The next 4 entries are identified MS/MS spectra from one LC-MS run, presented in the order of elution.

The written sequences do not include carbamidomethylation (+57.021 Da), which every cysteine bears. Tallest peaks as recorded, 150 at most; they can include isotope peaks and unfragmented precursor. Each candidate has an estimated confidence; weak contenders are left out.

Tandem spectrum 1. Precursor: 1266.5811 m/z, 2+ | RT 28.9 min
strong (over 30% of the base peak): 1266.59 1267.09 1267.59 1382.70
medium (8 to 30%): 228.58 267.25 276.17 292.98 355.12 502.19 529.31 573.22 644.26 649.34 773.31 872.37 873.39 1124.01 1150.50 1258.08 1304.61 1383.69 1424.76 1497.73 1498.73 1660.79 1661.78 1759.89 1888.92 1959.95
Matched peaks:
276.17,y2
529.31,y5
1382.70,y14
1497.73,y15
1660.79,y16
1759.89,y17
1888.92,y18
1959.95,y19
355.12,b3
502.19,b4
573.22,b5
644.26,b6
773.31,b7
872.37,b8
1258.08,p-NH3 2+
1266.59,p 2+
1267.09,p 2+ isotope
1267.59,p 2+ 2nd isotope
1498.73,y15 isotope
1661.78,y16 isotope
ID: GCHFAAEVYDSGPNAQAEVGPVTR
Posterior probability: 90%
Error: -0.9 ppm; Backbone bonds with an ion: 10 of 23; Neutral mass: 2531.148 Da; Order taken from the database: G1-H3, S11-V19, G20-V22, T23-R24

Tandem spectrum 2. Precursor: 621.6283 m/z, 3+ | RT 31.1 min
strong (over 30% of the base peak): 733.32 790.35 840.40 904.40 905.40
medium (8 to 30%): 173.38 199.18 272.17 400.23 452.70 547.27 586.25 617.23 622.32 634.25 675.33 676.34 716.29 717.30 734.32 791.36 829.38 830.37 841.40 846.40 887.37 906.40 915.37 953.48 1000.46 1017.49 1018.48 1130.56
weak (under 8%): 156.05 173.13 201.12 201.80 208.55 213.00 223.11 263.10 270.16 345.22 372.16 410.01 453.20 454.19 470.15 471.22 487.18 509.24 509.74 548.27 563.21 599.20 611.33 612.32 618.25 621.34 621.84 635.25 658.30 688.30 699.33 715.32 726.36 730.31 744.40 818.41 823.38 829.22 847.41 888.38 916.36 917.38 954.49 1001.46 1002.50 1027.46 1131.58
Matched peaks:
272.17,y2
400.23,y3
547.27,y4
675.33,y5
790.35,y6
904.40,y7
452.70,y7 2+
1017.49,y8
509.24,y8 2+
1130.56,y9
263.10,b2
563.21,b5
634.25,b6
733.32,b7
846.40,b8
611.33,y5-CH4SO
658.30,y5-NH3
726.36,y6-CH4SO
840.40,y7-CH4SO
887.37,y7-NH3
953.48,y8-CH4SO
1000.46,y8-NH3
716.29,b7-NH3
829.38,b8-NH3
818.41,a8
372.16,int(DNAA)
471.22,int(INDQ)
453.20,y7 2+ isotope
509.74,y8 2+ isotope
548.27,y4 isotope
635.25,b6 isotope
676.34,y5 isotope
717.30,b7-NH3 isotope
734.32,b7 isotope
791.36,y6 isotope
841.40,y7-CH4SO isotope
847.41,b8 isotope
905.40,y7 isotope
906.40,y7 2nd isotope
954.49,y8-CH4SO isotope
1001.46,y8-NH3 isotope
1018.48,y8 isotope
ID: FDDNAAVLINDQM[Oxidation]QPR
Posterior probability: 99%
Error: +0.1 ppm; Backbone bonds with an ion: 11 of 15; Neutral mass: 1861.863 Da; Order taken from the database: F1-D2, D3-A5, P15-R16

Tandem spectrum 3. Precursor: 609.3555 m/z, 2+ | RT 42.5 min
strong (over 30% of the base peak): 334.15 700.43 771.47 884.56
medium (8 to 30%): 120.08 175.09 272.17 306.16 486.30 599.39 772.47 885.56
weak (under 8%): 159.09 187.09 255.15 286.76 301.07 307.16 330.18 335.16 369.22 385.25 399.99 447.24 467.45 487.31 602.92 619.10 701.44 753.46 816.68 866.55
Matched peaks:
272.17,y2
385.25,y3
486.30,y4
599.39,y5
700.43,y6
771.47,y7
884.56,y8
334.15,b2
447.24,b3
255.15,y2-NH3
753.46,y7-H2O
866.55,y8-H2O
306.16,a2
120.08,imm(F)
159.09,imm(W)
307.16,a2 isotope
335.16,b2 isotope
487.31,y4 isotope
701.44,y6 isotope
772.47,y7 isotope
885.56,y8 isotope
ID: FWLATLTIPR
Posterior probability: 99%
Error: -0.3 ppm; Backbone bonds with an ion: 7 of 9; Neutral mass: 1216.696 Da; Order taken from the database: F1-W2, P9-R10

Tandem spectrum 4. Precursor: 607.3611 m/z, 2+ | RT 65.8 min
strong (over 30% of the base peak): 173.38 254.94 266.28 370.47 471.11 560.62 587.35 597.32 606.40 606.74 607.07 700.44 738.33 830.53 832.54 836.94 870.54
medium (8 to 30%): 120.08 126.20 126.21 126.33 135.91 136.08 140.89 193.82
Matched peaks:
587.35,y5
700.44,y6
870.54,y8
ID: ETLGLLVELAR
Posterior probability: 90%
Error: -0.1 ppm; Backbone bonds with an ion: 3 of 10; Neutral mass: 1212.708 Da; Order taken from the database: E1-L3, G4-L5, V7-R11

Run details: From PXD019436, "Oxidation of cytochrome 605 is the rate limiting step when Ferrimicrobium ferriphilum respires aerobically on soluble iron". The sample was prepared from Ferrimicrobium acidiphilum DSM 19497. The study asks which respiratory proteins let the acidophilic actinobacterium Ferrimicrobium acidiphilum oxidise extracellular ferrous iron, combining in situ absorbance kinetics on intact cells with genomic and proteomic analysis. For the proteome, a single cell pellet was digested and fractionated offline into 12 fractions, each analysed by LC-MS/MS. Sample details: strain: DSM 19497; material: cells. The protein sample was treated with trypsin for digestion. Setup: Orbitrap Fusion, HCD.